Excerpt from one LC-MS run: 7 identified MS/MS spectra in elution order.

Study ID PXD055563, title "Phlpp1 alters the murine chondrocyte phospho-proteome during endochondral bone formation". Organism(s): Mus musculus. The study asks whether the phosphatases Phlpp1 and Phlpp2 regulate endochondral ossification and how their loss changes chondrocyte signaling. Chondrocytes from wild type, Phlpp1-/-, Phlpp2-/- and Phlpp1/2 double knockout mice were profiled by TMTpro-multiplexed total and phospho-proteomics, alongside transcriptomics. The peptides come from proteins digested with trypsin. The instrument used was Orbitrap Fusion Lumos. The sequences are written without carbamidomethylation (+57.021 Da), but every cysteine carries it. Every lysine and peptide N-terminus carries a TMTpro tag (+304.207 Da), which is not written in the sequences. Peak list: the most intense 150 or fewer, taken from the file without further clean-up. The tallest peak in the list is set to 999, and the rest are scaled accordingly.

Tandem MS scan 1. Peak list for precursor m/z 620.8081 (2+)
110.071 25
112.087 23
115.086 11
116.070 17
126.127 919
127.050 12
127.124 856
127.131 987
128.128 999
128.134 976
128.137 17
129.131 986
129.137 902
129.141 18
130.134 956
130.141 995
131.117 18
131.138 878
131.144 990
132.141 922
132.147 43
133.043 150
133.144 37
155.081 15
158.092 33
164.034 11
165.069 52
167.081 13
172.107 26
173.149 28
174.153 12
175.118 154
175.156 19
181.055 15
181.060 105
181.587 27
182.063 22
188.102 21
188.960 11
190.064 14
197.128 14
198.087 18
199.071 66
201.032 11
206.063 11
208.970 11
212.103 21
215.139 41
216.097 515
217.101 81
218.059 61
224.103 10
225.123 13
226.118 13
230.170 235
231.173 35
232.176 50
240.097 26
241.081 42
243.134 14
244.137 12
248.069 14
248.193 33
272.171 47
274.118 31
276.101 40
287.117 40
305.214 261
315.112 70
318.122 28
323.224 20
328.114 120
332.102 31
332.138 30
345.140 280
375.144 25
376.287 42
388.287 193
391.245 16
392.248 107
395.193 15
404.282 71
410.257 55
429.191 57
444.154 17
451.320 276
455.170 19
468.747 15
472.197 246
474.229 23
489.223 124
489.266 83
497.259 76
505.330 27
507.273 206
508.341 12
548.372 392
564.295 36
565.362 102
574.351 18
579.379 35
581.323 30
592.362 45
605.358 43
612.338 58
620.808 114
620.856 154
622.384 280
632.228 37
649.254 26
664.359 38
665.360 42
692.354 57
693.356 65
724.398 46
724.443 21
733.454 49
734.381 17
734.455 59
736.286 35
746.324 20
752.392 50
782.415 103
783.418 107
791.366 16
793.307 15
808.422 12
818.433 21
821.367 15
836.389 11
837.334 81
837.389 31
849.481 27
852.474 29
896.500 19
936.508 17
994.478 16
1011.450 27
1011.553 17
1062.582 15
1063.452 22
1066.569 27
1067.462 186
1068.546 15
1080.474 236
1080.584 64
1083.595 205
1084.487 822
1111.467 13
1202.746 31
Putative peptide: VTSCPGCR (strong, 90%)
Molecular formula: C43[13C]7H86N14[15N]2O16S2
Species: Mus musculus
What each peak is: 128.128: tag reporter; 130.141: tag reporter; 131.144: tag reporter; 127.131: tag reporter; 129.131: tag reporter; 128.134: tag reporter; 130.134: tag reporter; 132.141: tag reporter; 126.127: tag reporter; 129.137: tag reporter; 131.138: tag reporter; 127.124: tag reporter; 305.214: cleaved tag; 472.197: y4-NH3; 175.118: y1; 133.043: Imm-C(cam); 489.223: y4; 620.808: p++; 837.334: y7; 404.282: b1; 752.392: b4; 724.398: a4; 592.362: b3; 132.147: tag reporter; 376.287: a1; 632.228: y5-NH3; 133.144: tag reporter; 736.286: y6; 158.092: y1-NH3; 318.122: y2-NH3; 505.330: b2; 649.254: y5; 375.144: y3-NH3; 112.087: Imm-R-NH3; 574.351: b3-H2O; 129.141: tag reporter; 734.381: b4-H2O; 128.137: tag reporter

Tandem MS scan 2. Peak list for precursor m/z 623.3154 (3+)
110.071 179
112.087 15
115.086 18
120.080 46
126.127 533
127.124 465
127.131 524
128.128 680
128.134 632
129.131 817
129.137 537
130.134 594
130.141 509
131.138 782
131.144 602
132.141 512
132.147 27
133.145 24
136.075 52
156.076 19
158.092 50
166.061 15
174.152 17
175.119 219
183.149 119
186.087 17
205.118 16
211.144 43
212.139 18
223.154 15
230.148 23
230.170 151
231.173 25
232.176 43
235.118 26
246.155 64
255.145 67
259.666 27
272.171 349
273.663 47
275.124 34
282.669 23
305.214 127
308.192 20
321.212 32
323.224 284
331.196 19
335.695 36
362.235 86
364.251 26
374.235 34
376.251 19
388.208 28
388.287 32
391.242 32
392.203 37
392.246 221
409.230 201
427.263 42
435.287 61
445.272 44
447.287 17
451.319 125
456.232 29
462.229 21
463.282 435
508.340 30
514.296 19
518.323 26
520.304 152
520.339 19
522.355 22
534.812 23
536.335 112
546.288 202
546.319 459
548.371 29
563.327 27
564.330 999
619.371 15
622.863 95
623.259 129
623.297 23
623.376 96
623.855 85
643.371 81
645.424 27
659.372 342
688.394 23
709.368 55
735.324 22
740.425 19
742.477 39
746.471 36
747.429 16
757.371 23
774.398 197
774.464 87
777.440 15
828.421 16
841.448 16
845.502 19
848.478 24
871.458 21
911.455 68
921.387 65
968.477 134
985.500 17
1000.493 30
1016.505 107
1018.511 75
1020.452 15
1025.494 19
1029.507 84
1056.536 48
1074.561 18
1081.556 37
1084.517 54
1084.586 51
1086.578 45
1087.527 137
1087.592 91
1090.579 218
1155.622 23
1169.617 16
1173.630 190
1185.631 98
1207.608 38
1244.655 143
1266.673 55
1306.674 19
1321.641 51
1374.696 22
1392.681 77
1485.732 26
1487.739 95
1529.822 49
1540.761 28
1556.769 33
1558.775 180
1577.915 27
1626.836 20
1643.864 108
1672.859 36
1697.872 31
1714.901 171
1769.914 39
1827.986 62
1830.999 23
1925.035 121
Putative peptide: AAATSAAVGESADSEAR (strong, 90%)
Molecular formula: C69[13C]7H127N21[15N]2O31
Species: Mus musculus
What each peak is: 129.131: tag reporter; 131.138: tag reporter; 128.128: tag reporter; 128.134: tag reporter; 131.144: tag reporter; 130.134: tag reporter; 129.137: tag reporter; 126.127: tag reporter; 127.131: tag reporter; 132.141: tag reporter; 130.141: tag reporter; 127.124: tag reporter; 175.119: y1; 305.214: cleaved tag; 921.387: y9; 246.155: y2; 158.092: y1-NH3; 132.147: tag reporter; 518.323: b3; 848.478: b7; 133.145: tag reporter; 688.394: b5-H2O; 735.324: y7; 462.229: y4; 376.251: b1; 447.287: b2; 619.371: b4; 777.440: b6; 112.087: Imm-R-NH3; 1020.452: y10

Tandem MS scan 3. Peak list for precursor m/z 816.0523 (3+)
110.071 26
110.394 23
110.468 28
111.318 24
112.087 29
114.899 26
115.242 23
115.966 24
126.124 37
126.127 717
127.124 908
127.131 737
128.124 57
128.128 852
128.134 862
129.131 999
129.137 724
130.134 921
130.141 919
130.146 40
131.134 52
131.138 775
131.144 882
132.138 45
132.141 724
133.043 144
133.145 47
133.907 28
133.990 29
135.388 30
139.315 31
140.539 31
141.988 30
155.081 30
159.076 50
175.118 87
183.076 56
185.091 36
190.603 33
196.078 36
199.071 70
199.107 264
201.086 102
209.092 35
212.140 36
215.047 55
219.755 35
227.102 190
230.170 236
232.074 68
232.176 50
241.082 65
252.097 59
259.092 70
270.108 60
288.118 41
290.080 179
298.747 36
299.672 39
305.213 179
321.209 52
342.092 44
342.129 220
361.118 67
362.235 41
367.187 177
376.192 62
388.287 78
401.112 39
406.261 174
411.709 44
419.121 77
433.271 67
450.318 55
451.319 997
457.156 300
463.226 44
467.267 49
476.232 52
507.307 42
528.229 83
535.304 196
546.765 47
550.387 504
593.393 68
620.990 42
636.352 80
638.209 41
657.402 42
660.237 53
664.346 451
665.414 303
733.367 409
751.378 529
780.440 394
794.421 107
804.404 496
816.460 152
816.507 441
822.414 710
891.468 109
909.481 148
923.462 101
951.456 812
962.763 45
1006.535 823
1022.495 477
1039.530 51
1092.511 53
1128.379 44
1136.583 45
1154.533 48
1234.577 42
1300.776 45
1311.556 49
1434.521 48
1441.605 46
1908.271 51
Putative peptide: TEESAEACEEPEDDVK (very strong, 99%)
Molecular formula: C88[13C]14H162N20[15N]4O42S
Species: Mus musculus
What each peak is: 129.131: tag reporter; 451.319: y1; 130.134: tag reporter; 130.141: tag reporter; 127.124: tag reporter; 131.144: tag reporter; 128.134: tag reporter; 128.128: tag reporter; 1006.535: y6; 951.456: b6; 131.138: tag reporter; 127.131: tag reporter; 129.137: tag reporter; 132.141: tag reporter; 126.127: tag reporter; 822.414: b5; 751.378: b4; 550.387: y2; 804.404: b5-H2O; 1022.495: b7; 664.346: b3; 733.367: b4-H2O; 780.440: y4; 665.414: y3; 457.156: int(PEDD); 199.107: int(EP-CO); 342.129: int(PED); 535.304: b2; 227.102: int(EP); 290.080: int(CE); 305.213: cleaved tag; 406.261: b1; 909.481: y5; 133.043: Imm-C(cam); 891.468: y5-H2O; 794.421: a5; 201.086: int(AE); 923.462: a6; 636.352: a3; 419.121: int(CEE); 259.092: int(EE); 232.074: int(AC); 361.118: int(EAC); 241.082: int(EE-H2O); 270.108: int(ESA-H2O); 128.124: tag reporter; 183.076: int(AE-H2O); 131.134: tag reporter; 159.076: int(SA); 1311.556: b9; 133.145: tag reporter; 132.138: tag reporter; 507.307: a2; 288.118: int(ESA); 130.146: tag reporter; 401.112: int(CEE-H2O); 126.124: tag reporter; 209.092: int(EP-H2O)

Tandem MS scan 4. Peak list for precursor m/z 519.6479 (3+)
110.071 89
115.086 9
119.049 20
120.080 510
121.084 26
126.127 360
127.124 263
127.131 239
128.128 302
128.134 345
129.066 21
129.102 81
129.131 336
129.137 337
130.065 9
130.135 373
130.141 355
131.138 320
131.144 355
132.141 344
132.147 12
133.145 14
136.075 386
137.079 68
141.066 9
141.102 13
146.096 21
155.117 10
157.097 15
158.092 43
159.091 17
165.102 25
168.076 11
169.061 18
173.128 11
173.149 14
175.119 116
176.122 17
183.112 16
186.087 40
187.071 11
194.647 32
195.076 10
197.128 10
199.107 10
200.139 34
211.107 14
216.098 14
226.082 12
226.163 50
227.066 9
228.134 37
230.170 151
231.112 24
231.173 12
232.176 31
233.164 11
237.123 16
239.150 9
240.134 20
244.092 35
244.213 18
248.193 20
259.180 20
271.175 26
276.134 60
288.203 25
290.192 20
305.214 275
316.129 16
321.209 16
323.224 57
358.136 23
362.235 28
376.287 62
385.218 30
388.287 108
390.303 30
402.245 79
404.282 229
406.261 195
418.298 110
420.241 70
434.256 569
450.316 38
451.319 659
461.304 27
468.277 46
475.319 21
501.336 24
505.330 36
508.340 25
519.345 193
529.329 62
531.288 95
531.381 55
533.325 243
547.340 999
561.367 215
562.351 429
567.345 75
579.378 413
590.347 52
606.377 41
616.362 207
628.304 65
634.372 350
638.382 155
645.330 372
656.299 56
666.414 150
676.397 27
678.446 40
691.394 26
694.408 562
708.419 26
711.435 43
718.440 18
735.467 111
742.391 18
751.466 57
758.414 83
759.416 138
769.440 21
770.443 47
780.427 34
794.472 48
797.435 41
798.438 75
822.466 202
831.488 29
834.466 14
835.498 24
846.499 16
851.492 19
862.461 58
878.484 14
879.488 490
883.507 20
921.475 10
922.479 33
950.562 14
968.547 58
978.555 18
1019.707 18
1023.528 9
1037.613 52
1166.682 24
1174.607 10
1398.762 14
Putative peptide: ELFQGVQK (very strong, 99%)
Molecular formula: C59[13C]14H119N13[15N]4O19
Species: Mus musculus
What each peak is: 547.340: b2; 451.319: y1; 434.256: b1; 694.408: b3; 120.080: Imm-F; 879.488: b5; 579.378: y2; 130.135: tag reporter; 126.127: tag reporter; 130.141: tag reporter; 131.144: tag reporter; 128.134: tag reporter; 132.141: tag reporter; 129.137: tag reporter; 129.131: tag reporter; 131.138: tag reporter; 128.128: tag reporter; 305.214: cleaved tag; 127.124: tag reporter; 127.131: tag reporter; 561.367: y2-H2O; 822.466: b4; 406.261: a1; 666.414: a3; 735.467: y4; 129.102: int(GV-CO); 529.329: b2-H2O; 276.134: int(FQ); 862.461: b5-NH3; 226.163: y1++; 794.472: a4; 158.092: int(QG-CO); 186.087: int(QG); 678.446: y3; 228.134: int(VQ); 200.139: int(VQ-CO); 676.397: b3-H2O; 121.084: Imm-F 13C; 290.192: y2++; 851.492: a5; 978.555: b6; 718.440: y4-NH3; 846.499: y5-NH3; 157.097: int(GV); 950.562: a6; 133.145: tag reporter; 132.147: tag reporter

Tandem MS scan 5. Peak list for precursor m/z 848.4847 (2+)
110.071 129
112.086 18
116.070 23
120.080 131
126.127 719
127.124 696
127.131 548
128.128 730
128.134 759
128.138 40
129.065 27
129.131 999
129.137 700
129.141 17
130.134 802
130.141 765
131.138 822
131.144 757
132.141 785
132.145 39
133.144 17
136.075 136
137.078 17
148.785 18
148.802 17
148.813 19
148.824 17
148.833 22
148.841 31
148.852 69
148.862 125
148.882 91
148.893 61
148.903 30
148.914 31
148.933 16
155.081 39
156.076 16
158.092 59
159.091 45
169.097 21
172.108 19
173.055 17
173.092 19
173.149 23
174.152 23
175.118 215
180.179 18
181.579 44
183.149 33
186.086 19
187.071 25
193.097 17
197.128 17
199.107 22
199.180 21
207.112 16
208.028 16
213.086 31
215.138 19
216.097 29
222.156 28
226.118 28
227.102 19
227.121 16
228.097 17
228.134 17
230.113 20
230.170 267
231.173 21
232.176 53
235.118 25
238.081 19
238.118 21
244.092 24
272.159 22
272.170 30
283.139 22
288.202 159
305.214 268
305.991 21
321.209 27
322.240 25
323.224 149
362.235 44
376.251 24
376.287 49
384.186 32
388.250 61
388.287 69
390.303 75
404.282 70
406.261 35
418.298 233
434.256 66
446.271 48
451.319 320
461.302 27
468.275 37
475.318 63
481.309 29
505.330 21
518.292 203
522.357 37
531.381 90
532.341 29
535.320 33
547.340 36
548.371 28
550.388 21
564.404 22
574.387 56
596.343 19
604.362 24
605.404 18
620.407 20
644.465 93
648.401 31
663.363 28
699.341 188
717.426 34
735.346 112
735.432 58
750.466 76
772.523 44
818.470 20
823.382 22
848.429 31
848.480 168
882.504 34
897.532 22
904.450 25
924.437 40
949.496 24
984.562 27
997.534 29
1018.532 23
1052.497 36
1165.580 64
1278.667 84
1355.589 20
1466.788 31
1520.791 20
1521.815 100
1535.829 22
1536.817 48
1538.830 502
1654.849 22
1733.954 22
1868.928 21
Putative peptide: LLLQAGYDTELR (very strong, 99%)
Molecular formula: C70[13C]7H127N17[15N]2O23
Species: Mus musculus
What each peak is: 129.131: tag reporter; 131.138: tag reporter; 130.134: tag reporter; 132.141: tag reporter; 130.141: tag reporter; 128.134: tag reporter; 131.144: tag reporter; 128.128: tag reporter; 126.127: tag reporter; 129.137: tag reporter; 127.124: tag reporter; 127.131: tag reporter; 305.214: cleaved tag; 418.298: b1; 175.118: y1; 518.292: y4; 848.480: p++; 288.202: y2; 136.075: Imm-Y; 644.465: b3; 531.381: b2; 1278.667: y11; 390.303: a1; 1165.580: y10; 158.092: y1-NH3; 772.523: b4; 128.138: tag reporter; 924.437: y8; 132.145: tag reporter; 1052.497: y9; 112.086: Imm-R-NH3; 133.144: tag reporter; 129.141: tag reporter; 137.078: Imm-Y 13C

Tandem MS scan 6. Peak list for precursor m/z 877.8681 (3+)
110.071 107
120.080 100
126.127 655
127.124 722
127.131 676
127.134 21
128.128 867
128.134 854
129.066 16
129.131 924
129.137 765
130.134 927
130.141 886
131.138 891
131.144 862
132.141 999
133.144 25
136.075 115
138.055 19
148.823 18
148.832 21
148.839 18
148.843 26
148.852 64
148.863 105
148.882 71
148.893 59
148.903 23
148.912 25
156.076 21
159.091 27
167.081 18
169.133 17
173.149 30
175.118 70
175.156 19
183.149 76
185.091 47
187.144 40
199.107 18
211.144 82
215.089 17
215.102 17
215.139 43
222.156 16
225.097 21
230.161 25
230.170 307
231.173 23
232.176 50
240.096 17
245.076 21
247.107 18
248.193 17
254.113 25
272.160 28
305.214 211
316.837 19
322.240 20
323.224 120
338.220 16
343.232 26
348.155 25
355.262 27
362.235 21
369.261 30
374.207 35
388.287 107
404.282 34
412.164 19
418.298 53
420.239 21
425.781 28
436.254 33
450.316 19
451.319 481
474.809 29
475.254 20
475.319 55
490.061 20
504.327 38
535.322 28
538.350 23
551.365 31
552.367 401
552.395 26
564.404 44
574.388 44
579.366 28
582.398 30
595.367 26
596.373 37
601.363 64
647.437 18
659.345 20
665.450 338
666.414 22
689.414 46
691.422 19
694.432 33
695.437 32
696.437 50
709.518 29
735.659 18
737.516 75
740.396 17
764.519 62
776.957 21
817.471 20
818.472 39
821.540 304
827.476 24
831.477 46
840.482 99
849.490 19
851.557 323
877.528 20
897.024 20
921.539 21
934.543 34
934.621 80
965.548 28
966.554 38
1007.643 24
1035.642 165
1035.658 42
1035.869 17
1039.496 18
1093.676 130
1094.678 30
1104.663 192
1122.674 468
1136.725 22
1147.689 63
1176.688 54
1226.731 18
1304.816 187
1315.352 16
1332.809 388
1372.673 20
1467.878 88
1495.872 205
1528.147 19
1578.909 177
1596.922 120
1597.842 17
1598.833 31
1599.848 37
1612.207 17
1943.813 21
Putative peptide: KNPSSPLYTTLGVITK (very strong, 99%)
Molecular formula: C102[13C]21H206N22[15N]6O33
Species: Mus musculus
What each peak is: 132.141: tag reporter; 130.134: tag reporter; 129.131: tag reporter; 131.138: tag reporter; 130.141: tag reporter; 128.128: tag reporter; 131.144: tag reporter; 128.134: tag reporter; 129.137: tag reporter; 127.124: tag reporter; 127.131: tag reporter; 126.127: tag reporter; 451.319: y1; 1122.674: b5; 552.367: y2; 1332.809: b7; 665.450: y3; 851.557: b2; 821.540: y5; 305.214: cleaved tag; 1495.872: b8; 1104.663: b5-H2O; 1304.816: a7; 1578.909: b9-H2O; 1035.642: b4; 1596.922: b9; 136.075: Imm-Y; 840.482: b10-H2O++; 1467.878: a8; 211.144: int(PL); 934.621: y6; 183.149: int(PL-CO); 737.516: b1; 601.363: b6-H2O++; 764.519: y4; 185.091: int(PS); 215.139: int(TL); 187.144: int(TL-CO); 374.207: int(PLY); 934.543: b12++; 1094.678: a5; 369.261: b1++; 474.809: b3++; 709.518: a1; 272.160: int(TLG); 133.144: tag reporter; 1007.643: a4; 1136.725: y8; 127.134: tag reporter; 475.254: int(PLYT); 897.024: b11-H2O++; 849.490: b10++; 167.081: int(PS-H2O); 647.437: y3-H2O

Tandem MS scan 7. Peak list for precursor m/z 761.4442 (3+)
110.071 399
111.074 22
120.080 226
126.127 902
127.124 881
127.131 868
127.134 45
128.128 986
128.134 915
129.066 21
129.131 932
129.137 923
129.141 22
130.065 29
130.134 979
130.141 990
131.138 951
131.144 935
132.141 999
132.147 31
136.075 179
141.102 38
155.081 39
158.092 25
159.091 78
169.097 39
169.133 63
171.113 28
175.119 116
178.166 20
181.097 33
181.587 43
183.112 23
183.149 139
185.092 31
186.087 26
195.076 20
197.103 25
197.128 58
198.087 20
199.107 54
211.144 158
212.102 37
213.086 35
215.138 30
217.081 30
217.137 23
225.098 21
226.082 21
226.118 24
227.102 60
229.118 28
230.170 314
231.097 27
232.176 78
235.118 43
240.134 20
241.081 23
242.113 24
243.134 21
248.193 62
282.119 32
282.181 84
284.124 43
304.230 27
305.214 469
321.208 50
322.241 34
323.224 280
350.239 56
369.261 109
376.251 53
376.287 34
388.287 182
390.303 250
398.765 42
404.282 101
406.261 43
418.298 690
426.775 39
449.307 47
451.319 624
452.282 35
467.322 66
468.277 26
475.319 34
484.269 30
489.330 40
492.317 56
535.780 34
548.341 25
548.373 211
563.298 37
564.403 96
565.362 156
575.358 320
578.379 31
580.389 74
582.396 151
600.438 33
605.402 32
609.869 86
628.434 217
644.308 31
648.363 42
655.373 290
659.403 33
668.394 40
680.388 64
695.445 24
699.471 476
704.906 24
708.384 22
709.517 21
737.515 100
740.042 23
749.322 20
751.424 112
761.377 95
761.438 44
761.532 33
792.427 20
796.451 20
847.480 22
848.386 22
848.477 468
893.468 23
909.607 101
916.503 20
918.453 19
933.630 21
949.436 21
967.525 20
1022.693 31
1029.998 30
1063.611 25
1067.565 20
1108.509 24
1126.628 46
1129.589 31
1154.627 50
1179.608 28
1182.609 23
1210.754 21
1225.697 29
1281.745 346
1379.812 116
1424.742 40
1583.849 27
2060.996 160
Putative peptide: LPIAPLIMGSHPADNK (very strong, 99%)
Molecular formula: C91[13C]14H174N22[15N]4O27S
Species: Mus musculus
What each peak is: 132.141: tag reporter; 130.141: tag reporter; 128.128: tag reporter; 130.134: tag reporter; 131.138: tag reporter; 131.144: tag reporter; 129.131: tag reporter; 129.137: tag reporter; 128.134: tag reporter; 126.127: tag reporter; 127.124: tag reporter; 127.131: tag reporter; 418.298: b1; 451.319: y1; 699.471: b4; 305.214: cleaved tag; 848.477: y5; 110.071: Imm-H; 390.303: a1; 628.434: b3; 565.362: y2; 751.424: y4; 909.607: b6; 282.181: int(PIA); 680.388: y3; 492.317: int(PIAPL); 127.134: tag reporter; 761.438: p+++; 284.124: int(PAD); 600.438: a3; 282.119: int(GSH); 605.402: int(PIAPLI); 1022.693: b7; 1129.589: y8; 132.147: tag reporter; 484.269: y6-H2O++; 1583.849: y12; 129.141: tag reporter; 111.074: Imm-H 13C; 1210.754: b9; 967.525: y6-H2O; 916.503: b15++; 792.427: y12++